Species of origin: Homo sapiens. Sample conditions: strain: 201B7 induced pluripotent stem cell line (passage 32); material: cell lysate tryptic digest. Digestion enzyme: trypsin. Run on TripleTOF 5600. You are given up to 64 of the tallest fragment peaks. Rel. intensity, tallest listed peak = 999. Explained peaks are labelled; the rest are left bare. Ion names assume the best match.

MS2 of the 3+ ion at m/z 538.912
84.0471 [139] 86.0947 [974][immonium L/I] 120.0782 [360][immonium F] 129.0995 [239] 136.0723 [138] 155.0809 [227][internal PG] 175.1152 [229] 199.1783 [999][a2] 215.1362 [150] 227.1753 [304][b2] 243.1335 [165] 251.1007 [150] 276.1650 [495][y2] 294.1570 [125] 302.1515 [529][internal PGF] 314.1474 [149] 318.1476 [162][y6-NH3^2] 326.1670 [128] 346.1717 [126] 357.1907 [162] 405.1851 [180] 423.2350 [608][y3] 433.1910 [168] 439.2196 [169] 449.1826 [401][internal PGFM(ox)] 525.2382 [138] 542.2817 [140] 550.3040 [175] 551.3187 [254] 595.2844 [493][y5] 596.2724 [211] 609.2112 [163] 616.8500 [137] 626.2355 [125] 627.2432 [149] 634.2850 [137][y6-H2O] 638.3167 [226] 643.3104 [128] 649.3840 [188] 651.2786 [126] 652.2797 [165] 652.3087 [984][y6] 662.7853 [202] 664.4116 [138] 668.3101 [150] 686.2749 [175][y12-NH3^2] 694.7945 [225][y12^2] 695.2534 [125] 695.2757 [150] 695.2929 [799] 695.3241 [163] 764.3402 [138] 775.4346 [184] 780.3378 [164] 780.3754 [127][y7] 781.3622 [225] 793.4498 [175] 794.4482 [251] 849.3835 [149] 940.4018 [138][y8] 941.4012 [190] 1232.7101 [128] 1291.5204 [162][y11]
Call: IIPGFM(ox)C(cam)QGGDFTR
Estimated probability: 0.98
Modified residues: oxidation on M6 and carbamidomethylation on C7; Calculated monoisotopic mass: 1613.7330 Da; Share of listed intensity explained: 48%; Bond coverage: 8 of 13; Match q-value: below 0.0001; Order not fixed by the main ion series: G4-M6, G10-D11, T13-R14